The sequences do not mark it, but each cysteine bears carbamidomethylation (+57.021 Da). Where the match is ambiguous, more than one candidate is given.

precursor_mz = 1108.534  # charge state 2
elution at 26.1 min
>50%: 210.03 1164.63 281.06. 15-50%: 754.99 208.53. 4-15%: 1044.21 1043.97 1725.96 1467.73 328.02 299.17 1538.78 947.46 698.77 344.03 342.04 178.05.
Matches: {"NALESYAFNMKSAVEDEGLK": "low"}
Neutral mass: 2215.053 Da
Annotated peaks:
- 299.17: b3
- 947.46: y9
- 1467.73: y13
- 1538.78: y14

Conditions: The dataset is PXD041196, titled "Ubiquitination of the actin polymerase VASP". Organism: Homo sapiens. Conditions of this sample: strain: HEK293; material: immunoprecipitated Myc-VASP gel band; genotype: overexpression of Myc-tagged human VASP; treatment: MG-132; dose: 10 µM; time: 1 h; extract: Myc immunoprecipitation. Proteolysis was carried out with trypsin. Spectra from Q Exactive HF, fragmentation method HCD.